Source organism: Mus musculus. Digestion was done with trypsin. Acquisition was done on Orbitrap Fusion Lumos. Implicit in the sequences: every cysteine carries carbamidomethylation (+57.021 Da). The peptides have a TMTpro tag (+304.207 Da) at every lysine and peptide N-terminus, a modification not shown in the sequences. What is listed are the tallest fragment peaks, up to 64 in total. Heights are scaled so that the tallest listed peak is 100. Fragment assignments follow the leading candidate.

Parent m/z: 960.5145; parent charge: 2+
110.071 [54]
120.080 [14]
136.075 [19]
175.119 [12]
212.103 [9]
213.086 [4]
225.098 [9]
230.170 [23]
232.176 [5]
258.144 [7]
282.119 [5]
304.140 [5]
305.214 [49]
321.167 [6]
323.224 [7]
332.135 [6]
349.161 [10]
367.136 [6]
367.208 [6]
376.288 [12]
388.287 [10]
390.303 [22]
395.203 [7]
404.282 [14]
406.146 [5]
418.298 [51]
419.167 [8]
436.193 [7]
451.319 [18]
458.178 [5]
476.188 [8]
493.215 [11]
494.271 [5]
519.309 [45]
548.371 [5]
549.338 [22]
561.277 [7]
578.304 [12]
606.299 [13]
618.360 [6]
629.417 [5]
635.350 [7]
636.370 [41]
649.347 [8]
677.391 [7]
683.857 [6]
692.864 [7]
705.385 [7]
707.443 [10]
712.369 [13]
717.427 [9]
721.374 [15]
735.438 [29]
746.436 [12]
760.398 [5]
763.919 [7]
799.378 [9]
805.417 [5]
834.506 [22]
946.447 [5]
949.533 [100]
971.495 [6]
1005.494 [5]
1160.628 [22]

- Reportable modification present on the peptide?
  None to report.

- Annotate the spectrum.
  Imm-H	110.071
Imm-F	120.080
int(PN)	212.103
int(DP)	213.086
int(HS)	225.098
int(SGL)	258.144
int(HSG)	282.119
cleaved tag	305.214
int(PNH)	349.161
a1	390.303
int(HSGL)	395.203
b1	418.298
int(PNHS)	436.193
int(PNHSG)	493.215
b2	549.338
int(PNHSGL)	606.299
b3-H2O	618.360
b3	636.370
b9²⁺	649.347
b10-H2O²⁺	683.857
b10²⁺	692.864
a4	707.443
b11-H2O²⁺	712.369
b4-H2O	717.427
b11²⁺	721.374
b4	735.438
y7	760.398
b5	834.506
b6	949.533
y9	971.495
b8	1160.628

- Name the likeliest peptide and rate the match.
  IMSVVDPNHSGLVTF
Match confidence: high

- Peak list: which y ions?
  y7 and y9.

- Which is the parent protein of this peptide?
  Alpha-actinin-4 (Actn4, P57780), residues 815 to 829.

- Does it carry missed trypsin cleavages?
  None present.

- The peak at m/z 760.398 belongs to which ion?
  m/z 760.398 = y7; the last 7 residues (HSGLVTF), charge 1+.